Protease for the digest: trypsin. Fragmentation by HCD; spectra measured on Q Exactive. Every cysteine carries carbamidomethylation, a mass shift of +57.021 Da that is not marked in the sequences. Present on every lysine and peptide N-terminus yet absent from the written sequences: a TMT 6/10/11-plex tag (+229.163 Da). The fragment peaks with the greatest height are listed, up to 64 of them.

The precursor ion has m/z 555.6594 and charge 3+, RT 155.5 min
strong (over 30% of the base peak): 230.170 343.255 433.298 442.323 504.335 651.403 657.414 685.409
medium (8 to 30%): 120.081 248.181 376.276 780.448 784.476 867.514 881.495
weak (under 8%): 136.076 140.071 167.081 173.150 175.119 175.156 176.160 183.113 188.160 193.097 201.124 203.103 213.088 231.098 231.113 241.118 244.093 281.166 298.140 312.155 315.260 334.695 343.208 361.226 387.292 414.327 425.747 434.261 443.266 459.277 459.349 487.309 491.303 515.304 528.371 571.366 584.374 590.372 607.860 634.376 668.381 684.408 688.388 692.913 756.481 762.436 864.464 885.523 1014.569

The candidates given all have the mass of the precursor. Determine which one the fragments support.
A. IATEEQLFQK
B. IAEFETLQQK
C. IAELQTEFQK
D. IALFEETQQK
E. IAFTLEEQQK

Best fit: C

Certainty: very high
Fragment assignments:
ion	m/z
F immonium	120.081
intact tag	230.170
a(1)	315.260
b(1)	343.255
y(1)	376.276
y(2)-17	487.309
y(2)	504.335
y(3)-17	634.376
y(3)	651.403
a(5)	756.481
y(4)-18	762.436
y(4)	780.448
b(5)	784.476
y(5)-17	864.464
b(6)-18	867.514
y(5)	881.495
b(6)	885.523
b(7)	1014.569